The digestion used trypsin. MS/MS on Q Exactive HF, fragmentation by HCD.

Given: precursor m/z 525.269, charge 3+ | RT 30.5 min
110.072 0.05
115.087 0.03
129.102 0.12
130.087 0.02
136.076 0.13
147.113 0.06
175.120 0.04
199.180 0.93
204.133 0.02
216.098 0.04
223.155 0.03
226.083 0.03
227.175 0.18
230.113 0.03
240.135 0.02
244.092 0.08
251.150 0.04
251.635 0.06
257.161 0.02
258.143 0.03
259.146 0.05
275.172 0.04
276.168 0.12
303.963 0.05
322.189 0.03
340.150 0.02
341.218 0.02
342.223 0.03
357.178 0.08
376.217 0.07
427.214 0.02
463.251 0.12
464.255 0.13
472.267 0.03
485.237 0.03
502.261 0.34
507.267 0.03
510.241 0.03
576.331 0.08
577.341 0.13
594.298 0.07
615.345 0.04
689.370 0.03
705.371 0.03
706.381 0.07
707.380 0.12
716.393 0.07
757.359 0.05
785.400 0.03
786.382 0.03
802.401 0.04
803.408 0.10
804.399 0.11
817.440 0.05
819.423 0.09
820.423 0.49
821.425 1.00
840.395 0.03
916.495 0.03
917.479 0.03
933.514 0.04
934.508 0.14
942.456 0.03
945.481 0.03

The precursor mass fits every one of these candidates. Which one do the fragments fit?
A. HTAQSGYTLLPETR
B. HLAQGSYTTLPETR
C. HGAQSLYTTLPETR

Best fit: B

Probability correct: 0.99
Peaks accounted for:
- y4, 502.261
- imm(Y), 136.076
- y2, 276.168
- b6, 594.298
- y6, 716.393
- y4++, 251.635
- imm(H), 110.072
- y7, 817.440
- b7, 757.359
- y5, 615.345
- b2, 251.150
- y1, 175.120
- b5, 507.267
- y4-NH3, 485.237
- a2, 223.155
- b3, 322.189
- b8-H2O, 840.395